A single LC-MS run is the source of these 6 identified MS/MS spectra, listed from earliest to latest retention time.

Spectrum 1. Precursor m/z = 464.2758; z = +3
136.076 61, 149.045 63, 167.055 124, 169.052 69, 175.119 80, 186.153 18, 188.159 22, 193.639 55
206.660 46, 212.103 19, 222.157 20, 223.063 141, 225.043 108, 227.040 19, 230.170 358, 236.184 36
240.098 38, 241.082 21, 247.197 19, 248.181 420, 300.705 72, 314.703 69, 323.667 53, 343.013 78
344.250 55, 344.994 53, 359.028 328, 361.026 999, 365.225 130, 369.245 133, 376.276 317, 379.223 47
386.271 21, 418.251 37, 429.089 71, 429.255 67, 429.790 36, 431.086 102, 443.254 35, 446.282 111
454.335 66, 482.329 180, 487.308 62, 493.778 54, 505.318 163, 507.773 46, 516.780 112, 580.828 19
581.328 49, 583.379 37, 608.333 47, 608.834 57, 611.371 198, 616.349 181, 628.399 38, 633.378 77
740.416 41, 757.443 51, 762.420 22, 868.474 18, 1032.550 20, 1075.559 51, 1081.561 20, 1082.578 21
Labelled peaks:
y(1) +K(tmt) 376.276
y(2) +E 505.318
y(3) +Q 633.378
y(4) +E 762.420
b(1) +(tmt)-R 386.271
b(1)^2+ 193.639
b(3) +LE 628.399
b(3)^2+ 314.703
b(4) +E 757.443
b(4)^2+ 379.223
b(5)^2+ +Q 443.254
b(6)^2+ +E 507.773
y(2)-H2O 487.308
y(3)-NH3 616.349
b(2)-NH3 482.329
b(3)-NH3 611.371
b(4)-NH3 740.416
b(5)-NH3 868.474
cleaved tag 230.170
Rank 1: (tmt)-RLEEQEK(tmt) via the M+1 peak (0.98)
Modifications: a TMT 6/10/11-plex tag on the N-terminus and a TMT 6/10/11-plex tag on K7
Elemental formula: C54[13C]8H106N14[15N]2O19
Theoretical neutral mass: 1388.8029 Da
Neutral mass: 1389.806 Da (M+1 peak)

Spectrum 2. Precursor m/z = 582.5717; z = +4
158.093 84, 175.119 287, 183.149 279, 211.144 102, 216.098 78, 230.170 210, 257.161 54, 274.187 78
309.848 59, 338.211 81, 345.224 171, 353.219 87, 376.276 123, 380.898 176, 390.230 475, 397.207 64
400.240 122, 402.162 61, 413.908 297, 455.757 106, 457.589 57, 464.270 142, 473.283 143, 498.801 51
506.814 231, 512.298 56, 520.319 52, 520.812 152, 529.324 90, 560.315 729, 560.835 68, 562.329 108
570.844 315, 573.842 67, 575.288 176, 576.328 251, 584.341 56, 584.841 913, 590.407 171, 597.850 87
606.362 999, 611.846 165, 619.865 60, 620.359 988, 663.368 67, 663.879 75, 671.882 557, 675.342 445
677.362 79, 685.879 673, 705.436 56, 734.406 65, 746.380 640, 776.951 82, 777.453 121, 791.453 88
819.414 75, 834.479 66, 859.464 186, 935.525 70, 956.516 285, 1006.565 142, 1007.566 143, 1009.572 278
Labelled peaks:
y(1) +R 175.119
y(2) +V 274.187
y(3) +A 345.224
y(4) +Q 473.283
y(5) +S 560.315
y(6) +D 675.342
y(7) +A 746.380
y(8) +L 859.464
y(9) +P 956.516
b(4)^2+ 400.240
b(5)^2+ +Q 464.270
b(5)^3+ 309.848
b(6)^2+ +I 520.812
b(7)^2+ +Q 584.841
b(7)^3+ 390.230
b(8)^2+ +A 620.359
b(8)^3+ 413.908
b(9)^2+ +M 685.879
b(9)^3+ 457.589
b(10)^2+ +P 734.406
y(1)-NH3 158.093
y(2)-NH3 257.161
b(5)-NH3^2+ 455.757
b(6)-NH3^2+ 512.298
b(7)-NH3^2+ 576.328
b(8)-NH3^2+ 611.846
b(9)-NH3^2+ 677.362
internal-PL-CO 183.149
internal-PL 211.144
internal-SQ 216.098
internal-PLAD 397.207
internal-ADSQ 402.162
cleaved tag 230.170
Rank 1: (tmt)-RRQEQIQAMPLADSQAVR via the M+1 peak (0.99)
Modifications: a TMT 6/10/11-plex tag on the N-terminus
Elemental formula: C94[13C]4H169N32[15N]O30S
Theoretical neutral mass: 2325.2538 Da
Neutral mass: 2326.258 Da (M+1 peak)

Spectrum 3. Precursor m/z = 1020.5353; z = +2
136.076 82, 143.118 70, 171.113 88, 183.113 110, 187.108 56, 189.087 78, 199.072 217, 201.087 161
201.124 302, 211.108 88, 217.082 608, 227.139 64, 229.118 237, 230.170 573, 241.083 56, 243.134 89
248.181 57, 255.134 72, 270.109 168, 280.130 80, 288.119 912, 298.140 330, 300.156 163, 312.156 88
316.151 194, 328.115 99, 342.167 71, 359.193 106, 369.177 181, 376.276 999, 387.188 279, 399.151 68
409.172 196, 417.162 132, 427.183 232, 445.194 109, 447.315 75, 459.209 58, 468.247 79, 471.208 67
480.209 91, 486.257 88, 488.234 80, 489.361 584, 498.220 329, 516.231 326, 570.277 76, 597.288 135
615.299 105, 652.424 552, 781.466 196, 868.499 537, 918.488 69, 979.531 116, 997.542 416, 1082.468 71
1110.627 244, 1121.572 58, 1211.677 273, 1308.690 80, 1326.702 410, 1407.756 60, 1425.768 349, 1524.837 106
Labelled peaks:
y(1) +K(tmt) 376.276
y(2) +L 489.361
y(3) +Y 652.424
y(4) +E 781.466
y(5) +S 868.499
y(6) +E 997.542
y(7) +L 1110.627
y(8) +T 1211.677
y(9) +D 1326.702
y(10) +V 1425.768
y(11) +V 1524.837
b(2) +EV 229.118
b(3) +S 316.151
b(4) +E 445.194
b(5) +A 516.231
b(6) +V 615.299
y(6)-H2O 979.531
y(9)-H2O 1308.690
y(10)-H2O 1407.756
b(2)-H2O 211.108
b(3)-H2O 298.140
b(4)-H2O 427.183
b(5)-H2O 498.220
b(6)-H2O 597.288
a(2) 201.124
a(5) 488.234
internal-AV-CO 143.118
internal-AV 171.113
internal-VS 187.108
internal-SE-CO 189.087
internal-SE-H2O 199.072
internal-EA 201.087
internal-SE 217.082
internal-LE 243.134
internal-SEA-H2O 270.109
internal-SEA 288.119
internal-EAV 300.156
internal-VSEA 387.188
internal-DTLE 459.209
immonium Y 136.076
cleaved tag 230.170
Rank 1: EVSEAVVDTLESEYLK(tmt) (0.99)
Modifications: a TMT 6/10/11-plex tag on K16
Elemental formula: C87[13C]4H147N18[15N]O33
Theoretical neutral mass: 2039.0513 Da
Mass error: +2.3 ppm
Neutral mass: 2039.056 Da

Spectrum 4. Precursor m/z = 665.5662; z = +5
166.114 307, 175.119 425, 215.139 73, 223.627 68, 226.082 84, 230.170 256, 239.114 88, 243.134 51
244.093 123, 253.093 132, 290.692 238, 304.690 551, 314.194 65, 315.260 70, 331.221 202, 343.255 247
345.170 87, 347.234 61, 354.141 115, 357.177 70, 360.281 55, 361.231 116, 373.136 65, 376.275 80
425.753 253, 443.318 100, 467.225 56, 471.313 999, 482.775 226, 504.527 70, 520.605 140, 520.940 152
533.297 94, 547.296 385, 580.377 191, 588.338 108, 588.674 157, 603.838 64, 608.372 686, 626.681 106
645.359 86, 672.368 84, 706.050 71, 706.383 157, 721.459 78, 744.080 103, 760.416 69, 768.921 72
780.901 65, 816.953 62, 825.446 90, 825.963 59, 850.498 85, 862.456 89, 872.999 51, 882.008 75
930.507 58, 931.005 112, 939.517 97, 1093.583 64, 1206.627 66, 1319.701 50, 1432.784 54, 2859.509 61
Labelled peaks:
y(1) +R 175.119
y(2) +R 331.221
y(2)^2+ 166.114
y(3)^2+ +D 223.627
y(5)^2+ +NE 345.170
y(10)^2+ 768.921
y(12)^2+ +II 882.008
y(12)^3+ 588.338
y(13)^2+ +D 939.517
y(13)^3+ 626.681
y(14)^3+ +H 672.368
y(15)^3+ +T 706.050
b(1) +(tmt)-L 343.255
b(2) +Q 471.313
b(3) +H 608.372
b(3)^2+ 304.690
b(4) +L 721.459
b(4)^2+ 361.231
b(5) +E 850.498
b(5)^2+ 425.753
b(6)^2+ +N 482.775
b(7) +E 1093.583
b(7)^2+ 547.296
b(8)^2+ +L 603.838
b(11)^3+ +THD 520.605
y(2)-NH3 314.194
y(11)-NH3^2+ 816.953
y(12)-H2O^2+ 872.999
y(13)-H2O^2+ 930.507
y(13)-NH3^2+ 931.005
b(9)-H2O^2+ 645.359
b(20)-NH3 2859.509
a(1) 315.260
a(2) 443.318
a(3) 580.377
internal-LT 215.139
internal-EN-H2O 226.082
internal-TH 239.114
internal-LE 243.134
internal-EN 244.093
internal-HD 253.093
internal-THD 354.141
internal-LEN 357.177
internal-ENE 373.136
internal-LTHD 467.225
cleaved tag 230.170
b(11)^3+ M+1 520.940
y(12)^3+ M+1 588.674
y(15)^3+ M+1 706.383
Rank 1: (tmt)-LQHLENELTHDIITK(tmt)FLENEDRR via the M+2 peak (0.99)
Modifications: a TMT 6/10/11-plex tag on the N-terminus and a TMT 6/10/11-plex tag on K15
Elemental formula: C140[13C]8H239N39[15N]2O45
Theoretical neutral mass: 3320.7883 Da
Neutral mass: 3322.795 Da (M+2 peak)

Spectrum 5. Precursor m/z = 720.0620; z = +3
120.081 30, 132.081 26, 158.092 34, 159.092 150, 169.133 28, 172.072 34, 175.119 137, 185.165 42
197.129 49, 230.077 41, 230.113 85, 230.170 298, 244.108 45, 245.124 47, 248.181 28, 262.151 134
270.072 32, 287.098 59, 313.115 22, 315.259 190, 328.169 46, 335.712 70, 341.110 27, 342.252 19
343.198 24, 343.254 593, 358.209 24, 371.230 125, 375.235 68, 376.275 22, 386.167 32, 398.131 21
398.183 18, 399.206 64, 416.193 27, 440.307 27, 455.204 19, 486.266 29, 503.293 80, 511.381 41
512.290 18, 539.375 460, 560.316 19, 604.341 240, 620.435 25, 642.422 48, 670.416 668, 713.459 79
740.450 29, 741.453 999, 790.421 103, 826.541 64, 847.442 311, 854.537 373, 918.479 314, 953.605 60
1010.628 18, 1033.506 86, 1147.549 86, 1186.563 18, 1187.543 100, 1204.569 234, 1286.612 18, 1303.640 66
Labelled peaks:
y(1) +R 175.119
y(2) +S 262.151
y(3) +I 375.235
y(4) +Q 503.293
y(5) +T 604.341
y(6) +W 790.421
y(7) +G 847.442
y(8) +A 918.479
y(9) +D 1033.506
y(10) +N 1147.549
y(11) +G 1204.569
y(12) +V 1303.640
b(1) +(tmt)-I 343.254
b(2) +P 440.307
b(3) +V 539.375
b(4) +M 670.416
b(5) +A 741.453
b(6) +L 854.537
b(7) +V 953.605
b(8) +G 1010.628
y(1)-NH3 158.092
y(2)-NH3 245.124
y(3)-NH3 358.209
y(4)-NH3 486.266
y(11)-H2O 1186.563
y(11)-NH3 1187.543
y(12)-NH3 1286.612
a(1) 315.259
a(3) 511.381
a(4) 642.422
a(5) 713.459
a(6) 826.541
internal-PV-CO 169.133
internal-GN 172.072
internal-PV 197.129
internal-ND 230.077
internal-TQ 230.113
internal-GW 244.108
internal-GND 287.098
internal-PVM 328.169
internal-TQI 343.198
internal-VGND 386.167
internal-WTQ-H2O 398.183
internal-PVMA 399.206
internal-WTQ 416.193
internal-PVMAL 512.290
immonium W 159.092
cleaved tag 230.170
Rank 1: (tmt)-IPVMALVGNDAGWTQISR via the M+1 peak (0.99)
Modifications: a TMT 6/10/11-plex tag on the N-terminus
Elemental formula: C93[13C]4H158N25[15N]O27S
Theoretical neutral mass: 2156.1615 Da
Neutral mass: 2157.164 Da (M+1 peak)

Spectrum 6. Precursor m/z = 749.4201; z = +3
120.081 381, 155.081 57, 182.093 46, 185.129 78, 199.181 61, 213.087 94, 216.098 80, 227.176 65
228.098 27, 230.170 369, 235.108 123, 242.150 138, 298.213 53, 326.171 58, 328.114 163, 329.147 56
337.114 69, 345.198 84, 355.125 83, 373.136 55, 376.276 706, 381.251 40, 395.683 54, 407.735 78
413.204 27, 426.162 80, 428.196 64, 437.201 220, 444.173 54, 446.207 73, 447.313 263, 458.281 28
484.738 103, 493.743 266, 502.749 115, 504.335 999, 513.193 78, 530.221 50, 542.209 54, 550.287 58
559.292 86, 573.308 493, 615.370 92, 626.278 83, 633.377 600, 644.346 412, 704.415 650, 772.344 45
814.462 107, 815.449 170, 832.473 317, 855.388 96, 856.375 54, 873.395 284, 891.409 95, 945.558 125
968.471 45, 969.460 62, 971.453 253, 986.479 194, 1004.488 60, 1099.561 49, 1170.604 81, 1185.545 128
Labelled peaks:
y(1) +K(tmt) 376.276
y(2) +A 447.313
y(3) +G 504.335
y(4) +E 633.377
y(5) +A 704.415
y(6) +Q 832.473
y(7) +L 945.558
b(2) +QS 216.098
b(9) 891.409
b(10) +L 1004.488
y(4)-H2O 615.370
y(6)-H2O 814.462
y(6)-NH3 815.449
y(6)-H2O^2+ 407.735
b(4)-NH3 373.136
b(5)-NH3 444.173
b(6)-H2O 530.221
b(8)-H2O 772.344
b(9)-H2O 873.395
b(10)-H2O 986.479
b(11)-H2O 1099.561
b(12)-H2O 1170.604
internal-LA 185.129
internal-LL-CO 199.181
internal-LL 227.176
internal-LQ 242.150
internal-LLA 298.213
internal-QAE 329.147
cleaved tag 230.170
Rank 1: QSSSASLETLLALLQAEGAK(tmt) (0.99)
Modifications: a TMT 6/10/11-plex tag on K20
Elemental formula: C94[13C]4H169N24[15N]O34
Theoretical neutral mass: 2245.2368 Da
Mass error: +0.7 ppm
Neutral mass: 2245.238 Da

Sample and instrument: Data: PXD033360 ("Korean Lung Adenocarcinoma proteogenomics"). Sample source (organism): Homo sapiens. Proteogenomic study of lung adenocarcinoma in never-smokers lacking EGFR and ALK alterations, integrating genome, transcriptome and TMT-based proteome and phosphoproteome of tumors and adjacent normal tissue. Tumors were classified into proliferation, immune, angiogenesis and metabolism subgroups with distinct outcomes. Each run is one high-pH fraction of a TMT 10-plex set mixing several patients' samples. For digestion, trypsin was used. Precursors were fragmented using HCD; instrument: Q Exactive.